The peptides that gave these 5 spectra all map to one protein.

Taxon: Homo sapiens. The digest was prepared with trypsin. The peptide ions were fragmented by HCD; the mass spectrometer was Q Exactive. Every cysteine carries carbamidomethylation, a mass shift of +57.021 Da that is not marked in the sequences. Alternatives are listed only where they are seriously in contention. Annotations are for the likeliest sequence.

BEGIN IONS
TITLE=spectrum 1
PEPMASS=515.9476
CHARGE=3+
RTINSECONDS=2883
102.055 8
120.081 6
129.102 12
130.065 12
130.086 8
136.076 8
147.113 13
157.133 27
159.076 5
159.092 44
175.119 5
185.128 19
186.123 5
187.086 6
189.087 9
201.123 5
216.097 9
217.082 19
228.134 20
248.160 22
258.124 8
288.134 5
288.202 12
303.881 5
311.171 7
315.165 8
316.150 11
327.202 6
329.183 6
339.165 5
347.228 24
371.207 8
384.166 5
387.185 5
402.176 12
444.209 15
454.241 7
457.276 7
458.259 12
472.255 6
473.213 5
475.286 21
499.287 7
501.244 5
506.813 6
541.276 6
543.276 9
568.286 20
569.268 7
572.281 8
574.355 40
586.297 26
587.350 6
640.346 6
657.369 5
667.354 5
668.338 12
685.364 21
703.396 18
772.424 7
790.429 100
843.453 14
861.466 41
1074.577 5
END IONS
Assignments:
ion	m/z
y1+	147.113
y2+	248.160
y3+	347.228
y4+	475.286
y5+	574.355
y6+	703.396
y7+	790.429
y8+	861.466
y10+	1074.577
b2+	185.128
b3+	371.207
b4+	472.255
b5+	586.297
b6+	685.364
y1-H2O+	129.102
y1-NH3+	130.086
y4-H2O+	457.276
y4-NH3+	458.259
y7-H2O+	772.424
b4-H2O+	454.241
b5-H2O+	568.286
b5-NH3+	569.268
b6-H2O+	667.354
b6-NH3+	668.338
a2+	157.133
a6+	657.369
internal-AS	159.076
internal-SE-CO	189.087
internal-VT	201.123
internal-TN	216.097
internal-SE	217.082
internal-VQ	228.134
internal-AW	258.124
internal-WT	288.134
internal-QVT-H2O	311.171
internal-TNV	315.165
internal-SEV	316.150
internal-VQV	327.202
internal-QVT	329.183
internal-WTN-H2O	384.166
internal-VASE	387.185
internal-WTN	402.176
internal-SEVQ	444.209
internal-AWTN	473.213
internal-WTNV	501.244
imm(E)	102.055
imm(W)	159.092
Best hit: LAWTNVASEVQVTK
ID confidence: 99%
Could also be: -

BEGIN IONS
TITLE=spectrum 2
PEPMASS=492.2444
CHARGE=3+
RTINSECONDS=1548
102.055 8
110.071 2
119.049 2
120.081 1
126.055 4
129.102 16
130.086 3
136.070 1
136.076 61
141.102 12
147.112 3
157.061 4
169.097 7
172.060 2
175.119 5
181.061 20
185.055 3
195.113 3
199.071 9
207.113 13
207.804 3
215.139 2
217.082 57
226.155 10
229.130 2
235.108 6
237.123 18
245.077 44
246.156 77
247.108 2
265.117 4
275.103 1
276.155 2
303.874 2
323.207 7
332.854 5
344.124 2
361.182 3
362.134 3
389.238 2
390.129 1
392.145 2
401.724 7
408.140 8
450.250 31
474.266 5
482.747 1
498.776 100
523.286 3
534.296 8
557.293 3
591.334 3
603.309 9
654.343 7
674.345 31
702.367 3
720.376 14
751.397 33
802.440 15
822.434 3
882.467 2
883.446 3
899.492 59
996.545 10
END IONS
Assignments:
ion	m/z
y1+	175.119
y2+	246.156
y3+	361.182
y4+	474.266
y5+	603.309
y6+	674.345
y7+	802.440
y7++	401.724
y8+	899.492
y8++	450.250
y9+	996.545
y9++	498.776
y10++	534.296
b2+	245.077
b3+	408.140
y2-NH3+	229.130
y8-NH3+	882.467
b3-H2O+	390.129
a2+	217.082
internal-AP-CO	141.102
internal-AP	169.097
internal-PP	195.113
internal-YA-CO	207.113
internal-PK	226.155
internal-YA	235.108
internal-PPK	323.207
internal-PPKAE	523.286
internal-PKAELD	654.343
imm(E)	102.055
imm(Y)	136.076
Best hit: DEYAPPKAELDAR
ID confidence: 99%
Could also be: -

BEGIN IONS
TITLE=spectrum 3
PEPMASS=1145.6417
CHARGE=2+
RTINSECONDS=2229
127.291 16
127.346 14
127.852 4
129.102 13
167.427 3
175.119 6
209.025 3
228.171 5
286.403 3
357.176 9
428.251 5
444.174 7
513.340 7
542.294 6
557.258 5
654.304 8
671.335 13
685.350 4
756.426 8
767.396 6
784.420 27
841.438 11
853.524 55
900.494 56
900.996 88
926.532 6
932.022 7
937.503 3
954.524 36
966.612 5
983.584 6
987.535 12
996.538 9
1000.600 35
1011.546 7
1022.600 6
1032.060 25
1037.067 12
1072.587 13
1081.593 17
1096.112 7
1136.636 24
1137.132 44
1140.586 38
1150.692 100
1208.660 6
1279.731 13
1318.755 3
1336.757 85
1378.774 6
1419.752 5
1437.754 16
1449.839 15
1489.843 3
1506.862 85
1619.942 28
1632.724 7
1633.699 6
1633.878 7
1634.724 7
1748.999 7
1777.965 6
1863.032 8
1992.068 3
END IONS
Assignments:
ion	m/z
y5+	513.340
y8+	853.524
y9+	966.612
y11+	1150.692
y12+	1279.731
y13+	1336.757
y14+	1449.839
y15+	1506.862
y16+	1619.942
y17+	1748.999
y18+	1863.032
y18++	932.022
y19+	1992.068
y19++	996.538
y20++	1032.060
y21++	1096.112
b2+	228.171
b4+	428.251
b5+	542.294
b6+	671.335
b7+	784.420
b8+	841.438
b9+	954.524
b10+	1011.546
b11+	1140.586
b14+	1437.754
b19++	987.535
b20++	1037.067
b21++	1072.587
y1-H2O+	129.102
y13-H2O+	1318.755
y15-NH3+	1489.843
b6-NH3+	654.304
b7-NH3+	767.396
b9-NH3+	937.503
b14-H2O+	1419.752
a7+	756.426
a9+	926.532
p-H2O++	1136.636
p-NH3++	1137.132
internal-NEI	357.176
internal-AENE	444.174
Best hit: VKAENEIGIGEPSLPSRPVVAK
ID confidence: 99%
Could also be: -

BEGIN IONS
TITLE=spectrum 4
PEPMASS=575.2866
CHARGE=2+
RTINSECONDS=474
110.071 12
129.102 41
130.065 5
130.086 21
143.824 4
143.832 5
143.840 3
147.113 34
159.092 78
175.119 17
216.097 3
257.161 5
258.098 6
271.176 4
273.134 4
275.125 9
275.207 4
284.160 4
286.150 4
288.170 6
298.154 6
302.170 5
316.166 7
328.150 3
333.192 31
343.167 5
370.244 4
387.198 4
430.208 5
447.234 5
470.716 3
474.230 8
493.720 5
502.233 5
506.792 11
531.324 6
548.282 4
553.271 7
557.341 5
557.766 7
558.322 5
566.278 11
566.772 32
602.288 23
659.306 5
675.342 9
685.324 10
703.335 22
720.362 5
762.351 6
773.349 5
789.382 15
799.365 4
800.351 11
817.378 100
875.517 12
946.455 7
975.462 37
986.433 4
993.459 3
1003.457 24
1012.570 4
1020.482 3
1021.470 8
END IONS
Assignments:
ion	m/z
y1+	147.113
y2+	333.192
y3+	447.234
y4+	548.282
y8+	993.459
b2+	286.150
b3+	387.198
b4+	474.230
b5+	602.288
b6+	703.335
b7+	817.378
b8+	1003.457
b8++	502.233
y1-H2O+	129.102
y1-NH3+	130.086
y2-NH3+	316.166
y3-NH3+	430.208
b6-H2O+	685.324
b6-H2O++	343.167
b7-H2O+	799.365
b7-NH3+	800.351
b8-NH3+	986.433
b8-NH3++	493.720
a6+	675.342
a7+	789.382
a8+	975.462
p-H2O++	566.278
p-NH3++	566.772
internal-SQ	216.097
imm(W)	159.092
Best hit: RETSQTNWK
ID confidence: 99%
Could also be: -

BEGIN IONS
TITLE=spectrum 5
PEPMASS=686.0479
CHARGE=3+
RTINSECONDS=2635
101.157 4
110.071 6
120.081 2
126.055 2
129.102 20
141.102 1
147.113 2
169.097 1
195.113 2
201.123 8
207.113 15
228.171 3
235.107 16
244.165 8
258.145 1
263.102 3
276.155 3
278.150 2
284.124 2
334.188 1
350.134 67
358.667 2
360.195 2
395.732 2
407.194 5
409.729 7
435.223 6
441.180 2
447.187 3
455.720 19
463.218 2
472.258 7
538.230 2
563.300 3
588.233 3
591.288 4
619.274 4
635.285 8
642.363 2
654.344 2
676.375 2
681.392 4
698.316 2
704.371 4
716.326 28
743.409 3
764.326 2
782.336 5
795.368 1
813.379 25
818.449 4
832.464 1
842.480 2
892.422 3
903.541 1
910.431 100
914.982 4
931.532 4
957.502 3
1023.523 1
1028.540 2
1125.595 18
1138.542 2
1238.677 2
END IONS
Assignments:
ion	m/z
y1+	147.113
y2+	244.165
y4+	472.258
y6+	642.363
y7+	743.409
y8+	842.480
y9+	957.502
y10+	1028.540
y11+	1125.595
y11++	563.300
y12+	1238.677
y18++	914.982
b2+	228.171
b7+	681.392
b8+	818.449
b8++	409.729
b9+	931.532
y1-H2O+	129.102
b3-H2O++	141.102
b17-H2O++	832.464
a9+	903.541
imm(H)	110.071
Best hit: VKAGEPVHIPADVTGLPMPK
ID confidence: 99%
Could also be: -
Probable co-eluting peptide: SFDIPPPPMDEK (2+, m/z 686.83): b2+ 235.107, y2+ 276.155, b3+ 350.134, b4+ 463.218, y5+ 619.274, y6+ 716.326, y7+ 813.379, y8+ 910.431, y10+ 1138.542

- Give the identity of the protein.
  Titin (TTN, Q8WZ42).